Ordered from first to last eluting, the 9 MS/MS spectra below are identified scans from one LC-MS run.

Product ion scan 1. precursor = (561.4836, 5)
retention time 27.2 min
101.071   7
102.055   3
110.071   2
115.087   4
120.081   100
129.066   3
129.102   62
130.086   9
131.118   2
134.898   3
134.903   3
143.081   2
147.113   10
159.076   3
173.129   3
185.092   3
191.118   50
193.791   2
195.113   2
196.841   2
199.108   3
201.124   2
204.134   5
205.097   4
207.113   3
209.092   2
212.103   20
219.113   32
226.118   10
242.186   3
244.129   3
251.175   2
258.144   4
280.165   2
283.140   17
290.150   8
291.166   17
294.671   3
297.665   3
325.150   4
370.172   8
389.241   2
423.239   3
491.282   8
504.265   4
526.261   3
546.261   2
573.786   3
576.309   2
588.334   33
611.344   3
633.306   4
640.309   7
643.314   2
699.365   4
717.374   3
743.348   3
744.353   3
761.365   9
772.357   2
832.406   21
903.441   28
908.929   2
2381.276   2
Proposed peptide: LKPNASFGATSSRNPEGEDKEPSISGK
Confidence: 90%
Mods: none
Explained intensity: 51%
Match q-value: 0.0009
Protein's organism: Mus musculus
Interpreted peaks:
  120.08 Imm-F
  129.10 y1-H2O
  588.33 y6
  283.14 internal PNA
  291.17 y3
  147.11 y1
  130.09 y1-NH3
  491.28 y5
  370.17 internal PNAS
  204.13 y2
  699.37 y7-H2O
  258.14 internal ISG
  717.37 y7
  294.67 y6^2+
  242.19 b2
  423.24 y8^2+
  573.79 y11^2+
  102.06 Imm-E
  297.67 b6-NH3^2+
  908.93 y17^2+

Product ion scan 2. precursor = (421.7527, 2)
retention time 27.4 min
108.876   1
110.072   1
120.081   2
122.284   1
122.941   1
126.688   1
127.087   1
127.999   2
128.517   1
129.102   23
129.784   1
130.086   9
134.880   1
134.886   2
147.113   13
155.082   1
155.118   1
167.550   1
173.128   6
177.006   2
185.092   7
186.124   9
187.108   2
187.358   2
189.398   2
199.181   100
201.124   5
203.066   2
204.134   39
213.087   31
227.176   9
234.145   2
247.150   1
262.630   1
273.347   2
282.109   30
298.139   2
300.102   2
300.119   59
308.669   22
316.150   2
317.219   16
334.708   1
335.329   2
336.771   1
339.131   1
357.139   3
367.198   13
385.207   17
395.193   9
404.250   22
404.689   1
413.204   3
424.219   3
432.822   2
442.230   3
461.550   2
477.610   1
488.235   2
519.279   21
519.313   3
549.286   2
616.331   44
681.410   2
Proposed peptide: LIPDSIGK
Confidence: 99%
Mods: none
Explained intensity: 83%
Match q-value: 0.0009
Interpreted peaks:
  199.18 a2
  300.12 internal PDS
  616.33 y6
  204.13 y2
  213.09 internal PD
  282.11 internal PDS-H2O
  129.10 y1-H2O
  308.67 y6^2+
  404.25 y4
  519.28 y5
  317.22 y3
  147.11 y1
  227.18 b2
  186.12 y2-H2O
  130.09 y1-NH3
  185.09 internal PD-CO
  173.13 internal SI-CO
  201.12 internal SI
  413.20 internal IPDS
  203.07 internal DS
  298.14 internal DSI-H2O
  316.15 internal DSI
  187.11 y2-NH3

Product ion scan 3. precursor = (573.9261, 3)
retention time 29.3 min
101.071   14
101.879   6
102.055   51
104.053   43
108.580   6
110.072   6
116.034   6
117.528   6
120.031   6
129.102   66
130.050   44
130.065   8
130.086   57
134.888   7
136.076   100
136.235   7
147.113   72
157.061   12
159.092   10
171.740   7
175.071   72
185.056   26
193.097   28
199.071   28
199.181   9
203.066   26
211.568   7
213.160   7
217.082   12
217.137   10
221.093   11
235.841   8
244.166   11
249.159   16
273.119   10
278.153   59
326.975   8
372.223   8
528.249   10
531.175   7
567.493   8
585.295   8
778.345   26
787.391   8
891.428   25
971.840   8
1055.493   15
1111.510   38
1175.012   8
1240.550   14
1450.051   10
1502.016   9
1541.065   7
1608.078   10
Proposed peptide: DSEGYIYARGSQDMK
Confidence: 90%
Mods: none
Explained intensity: 62%
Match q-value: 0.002
Protein's organism: Mus musculus
Interpreted peaks:
  136.08 Imm-Y
  147.11 y1
  175.07 a2
  129.10 y1-H2O
  278.15 y2
  130.09 y1-NH3
  102.06 Imm-E
  104.05 Imm-M
  193.10 internal GY-CO
  199.07 internal SE-H2O
  185.06 b2-H2O
  203.07 b2
  101.07 Imm-Q
  217.08 internal SE
  221.09 internal GY
  273.12 internal GSQ
  528.25 b9^2+

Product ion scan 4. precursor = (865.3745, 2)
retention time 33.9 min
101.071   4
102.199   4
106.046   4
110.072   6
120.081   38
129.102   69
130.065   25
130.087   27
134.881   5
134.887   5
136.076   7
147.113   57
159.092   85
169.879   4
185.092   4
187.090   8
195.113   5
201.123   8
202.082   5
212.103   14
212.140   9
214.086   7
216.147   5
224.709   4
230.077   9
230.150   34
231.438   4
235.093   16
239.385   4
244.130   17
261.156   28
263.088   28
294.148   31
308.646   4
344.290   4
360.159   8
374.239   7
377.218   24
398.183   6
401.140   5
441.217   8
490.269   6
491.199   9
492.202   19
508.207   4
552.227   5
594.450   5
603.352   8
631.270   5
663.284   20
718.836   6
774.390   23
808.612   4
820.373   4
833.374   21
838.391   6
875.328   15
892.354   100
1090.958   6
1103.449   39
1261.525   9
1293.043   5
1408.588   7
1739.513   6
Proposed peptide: NDGNYRGDPNWFM(+15.99)K
Confidence: 99%
Mods: oxidation on M13
Explained intensity: 64%
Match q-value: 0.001
Protein's organism: Mus musculus
Interpreted peaks:
  892.35 b8
  159.09 Imm-W
  129.10 y1-H2O
  147.11 y1
  1103.45 b10
  120.08 Imm-F
  230.15 y2-CH4SO
  294.15 y2
  130.09 y1-NH3
  377.22 y3-CH4SO
  774.39 y6-CH4SO
  833.37 precursor-CH4SO^2+
  875.33 b8-NH3
  212.10 internal PN
  230.08 b2
  441.22 y3
  136.08 Imm-Y
  398.18 internal PNW
  838.39 y6
  552.23 b10^2+
  202.08 a2
  401.14 b4

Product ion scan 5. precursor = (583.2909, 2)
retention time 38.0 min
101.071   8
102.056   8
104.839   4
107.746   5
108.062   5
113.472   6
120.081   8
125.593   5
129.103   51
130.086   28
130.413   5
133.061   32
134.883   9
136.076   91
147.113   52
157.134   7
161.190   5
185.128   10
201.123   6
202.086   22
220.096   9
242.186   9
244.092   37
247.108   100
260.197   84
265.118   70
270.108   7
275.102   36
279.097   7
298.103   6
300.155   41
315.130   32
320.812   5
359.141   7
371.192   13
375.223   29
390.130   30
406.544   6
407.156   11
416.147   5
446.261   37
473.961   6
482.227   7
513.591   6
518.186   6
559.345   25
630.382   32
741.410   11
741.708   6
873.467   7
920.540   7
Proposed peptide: EYDQALADLK
Confidence: 99%
Mods: none
Explained intensity: 73%
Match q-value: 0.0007
Protein's organism: Mus musculus
Interpreted peaks:
  136.08 Imm-Y
  260.20 y2
  265.12 a2
  147.11 y1
  129.10 y1-H2O
  300.16 internal LAD
  446.26 y4
  244.09 internal DQ
  275.10 b2-H2O
  315.13 internal DQA
  630.38 y6
  390.13 b3-H2O
  375.22 y3
  130.09 y1-NH3
  559.35 y5
  371.19 internal ALAD
  407.16 internal YDQ
  741.41 y7-NH3
  185.13 internal AL
  242.19 y2-H2O
  102.06 a1
  101.07 Imm-Q
  873.47 y8
  279.10 internal YD
  157.13 internal AL-CO
  518.19 b4-H2O

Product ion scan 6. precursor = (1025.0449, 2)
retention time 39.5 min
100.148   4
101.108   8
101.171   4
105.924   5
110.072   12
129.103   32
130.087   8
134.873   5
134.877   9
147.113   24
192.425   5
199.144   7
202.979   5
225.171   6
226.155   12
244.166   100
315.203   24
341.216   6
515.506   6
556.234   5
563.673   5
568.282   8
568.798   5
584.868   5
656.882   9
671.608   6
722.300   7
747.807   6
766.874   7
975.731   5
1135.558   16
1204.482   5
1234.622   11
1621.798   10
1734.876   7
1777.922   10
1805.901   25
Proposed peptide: VVYLRC(+57.02)TGGEVGATSALAPK
Confidence: 90%
Mods: carbamidomethylation on C6
Explained intensity: 63%
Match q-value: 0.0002
Protein's organism: Mus musculus
Interpreted peaks:
  244.17 y2
  129.10 y1-H2O
  315.20 y3
  147.11 y1
  1135.56 b10
  226.16 y2-H2O
  1234.62 b11
  1621.80 b16
  568.28 b10^2+
  130.09 y1-NH3
  101.11 Imm-K
  199.14 b2
  1734.88 b17
  766.87 b15-H2O^2+

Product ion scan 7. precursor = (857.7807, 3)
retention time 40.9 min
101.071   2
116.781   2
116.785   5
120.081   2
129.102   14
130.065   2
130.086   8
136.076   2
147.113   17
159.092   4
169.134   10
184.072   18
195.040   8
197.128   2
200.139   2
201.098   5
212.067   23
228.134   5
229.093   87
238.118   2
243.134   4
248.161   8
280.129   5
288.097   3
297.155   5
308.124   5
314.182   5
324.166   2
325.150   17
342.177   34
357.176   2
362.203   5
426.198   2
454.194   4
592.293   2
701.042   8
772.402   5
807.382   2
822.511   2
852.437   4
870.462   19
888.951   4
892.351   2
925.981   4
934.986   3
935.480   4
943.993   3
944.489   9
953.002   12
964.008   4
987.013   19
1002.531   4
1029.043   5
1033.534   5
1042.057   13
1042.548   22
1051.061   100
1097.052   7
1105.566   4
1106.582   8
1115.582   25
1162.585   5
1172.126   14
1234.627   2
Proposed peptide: NNLEPVPSTRLFQVRGTNADNTK
Confidence: 90%
Mods: none
Explained intensity: 76%
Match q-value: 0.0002
Protein's organism: Mus musculus
Interpreted peaks:
  1051.06 y19^2+
  229.09 b2
  342.18 b3
  1115.58 y20^2+
  212.07 b2-NH3
  1042.55 y19-NH3^2+
  147.11 y1
  325.15 b3-NH3
  129.10 y1-H2O
  1172.13 y21^2+
  1042.06 y19-H2O^2+
  953.00 y17^2+
  169.13 internal PV-CO
  944.49 y17-NH3^2+
  130.09 y1-NH3
  1106.58 y20-H2O^2+
  248.16 y2
  1097.05 b20-NH3^2+
  1162.59 b21^2+
  314.18 a3
  228.13 internal NL
  201.10 a2
  362.20 y3
  1105.57 b20^2+
  454.19 b4-NH3
  1002.53 y18^2+
  243.13 internal LE
  852.44 y15-NH3^2+
  943.99 y17-H2O^2+
  120.08 Imm-F
  200.14 internal NL-CO
  197.13 internal PV
  324.17 b3-H2O
  101.07 Imm-Q
  357.18 internal NLE

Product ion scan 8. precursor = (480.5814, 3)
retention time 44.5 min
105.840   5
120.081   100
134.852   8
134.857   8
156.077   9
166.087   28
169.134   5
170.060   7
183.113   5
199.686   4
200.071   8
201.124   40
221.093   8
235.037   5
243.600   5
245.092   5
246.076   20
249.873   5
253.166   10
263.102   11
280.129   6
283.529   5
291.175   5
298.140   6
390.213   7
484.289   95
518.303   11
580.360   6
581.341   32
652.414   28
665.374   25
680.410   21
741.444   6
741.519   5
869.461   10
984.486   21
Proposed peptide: LNDIDGFFTRNK
Confidence: 90%
Mods: none
Explained intensity: 28%
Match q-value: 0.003
Protein's organism: Mus musculus
Interpreted peaks:
  120.08 Imm-F
  665.37 y5
  984.49 y8
  518.30 y4
  869.46 y7

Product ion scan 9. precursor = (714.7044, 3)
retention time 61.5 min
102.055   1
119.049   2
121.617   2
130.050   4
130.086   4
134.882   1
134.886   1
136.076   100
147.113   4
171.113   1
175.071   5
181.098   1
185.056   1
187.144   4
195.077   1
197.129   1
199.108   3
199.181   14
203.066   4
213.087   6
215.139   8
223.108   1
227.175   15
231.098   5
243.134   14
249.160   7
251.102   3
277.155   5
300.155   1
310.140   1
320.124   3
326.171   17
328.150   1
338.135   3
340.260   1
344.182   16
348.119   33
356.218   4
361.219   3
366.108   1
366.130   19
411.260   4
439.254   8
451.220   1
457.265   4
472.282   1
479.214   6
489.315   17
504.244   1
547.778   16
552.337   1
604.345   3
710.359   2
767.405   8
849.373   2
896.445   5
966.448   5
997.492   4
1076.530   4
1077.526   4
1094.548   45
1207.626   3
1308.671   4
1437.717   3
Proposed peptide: DSYLILETLPTEYDSRVK
Confidence: 99%
Mods: none
Explained intensity: 91%
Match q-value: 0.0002
Protein's organism: Mus musculus
Interpreted peaks:
  136.08 Imm-Y
  1094.55 y9
  348.12 b3-H2O
  366.13 b3
  326.17 internal LET-H2O
  489.32 y4
  344.18 internal LET
  547.78 y9^2+
  227.18 internal LI
  199.18 internal LI-CO
  243.13 internal LE
  215.14 internal TL
  767.41 y6
  249.16 internal YL-CO
  479.21 b4
  213.09 internal ET-H2O
  277.16 internal YL
  175.07 a2
  231.10 internal ET
  896.45 y7
  187.14 internal TL-CO
  203.07 b2
  997.49 y8
  457.27 internal ILET
  147.11 y1
  1077.53 y9-NH3
  1308.67 y11
  1076.53 y9-H2O
  130.09 y1-NH3
  356.22 internal ILE
  1437.72 y12
  251.10 internal SY
  1207.63 y10
  199.11 internal PT
  338.14 a3
  604.35 y5
  710.36 y12-H2O^2+
  310.14 internal PTE-H2O
  102.06 Imm-E
  328.15 internal PTE
  181.10 internal PT-H2O
  185.06 b2-H2O
  223.11 internal SY-CO
  171.11 internal PT-CO
  340.26 internal LIL
  197.13 internal TL-H2O
  451.22 a4

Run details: The sample originates from Mus musculus. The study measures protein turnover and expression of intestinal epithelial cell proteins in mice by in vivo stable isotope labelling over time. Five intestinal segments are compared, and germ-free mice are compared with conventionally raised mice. Sample details: treatment: germ-free. Protein digestion was performed with trypsin. Fragmentation by HCD.